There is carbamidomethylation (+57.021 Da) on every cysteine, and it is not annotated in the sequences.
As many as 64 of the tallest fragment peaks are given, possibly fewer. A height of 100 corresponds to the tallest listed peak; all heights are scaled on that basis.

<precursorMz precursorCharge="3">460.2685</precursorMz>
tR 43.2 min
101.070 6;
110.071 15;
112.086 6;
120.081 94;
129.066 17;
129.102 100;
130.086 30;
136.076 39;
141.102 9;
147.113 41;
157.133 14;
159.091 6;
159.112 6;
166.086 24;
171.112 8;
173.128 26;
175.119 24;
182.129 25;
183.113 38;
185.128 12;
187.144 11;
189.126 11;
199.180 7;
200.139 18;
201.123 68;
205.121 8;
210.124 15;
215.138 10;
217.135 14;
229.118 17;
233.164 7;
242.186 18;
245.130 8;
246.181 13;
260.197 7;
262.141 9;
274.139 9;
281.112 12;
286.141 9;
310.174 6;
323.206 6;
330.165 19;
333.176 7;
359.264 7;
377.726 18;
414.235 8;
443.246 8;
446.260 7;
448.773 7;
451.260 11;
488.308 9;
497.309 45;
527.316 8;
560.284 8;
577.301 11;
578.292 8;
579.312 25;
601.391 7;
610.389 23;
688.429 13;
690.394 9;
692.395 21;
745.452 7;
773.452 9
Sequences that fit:
#1 KASGFSLSLEIVK | near certain
Molecular formula: C63H107N15O19
Calculated monoisotopic mass: 1377.7868 Da
Explained intensity: 39%
Residues the ladder does not order: K1-A2, S3-S6
Identified fragments: {"imm. F": 120.08, "y1-H2O": 129.10, "y1-NH3": 130.09, "y1": 147.11, "b2-H2O": 182.13, "b2-NH3": 183.11, "b2": 200.14, "y2": 246.18, "internal SLE": 330.17, "y3": 359.26, "internal LSLE": 443.25, "y4": 488.31, "b6-H2O": 560.28, "b6": 578.29, "y5": 601.39, "y6": 688.43}

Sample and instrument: Experimental condition: run type: standard. Fragmentation by HCD. Sample: chemically synthesised peptides.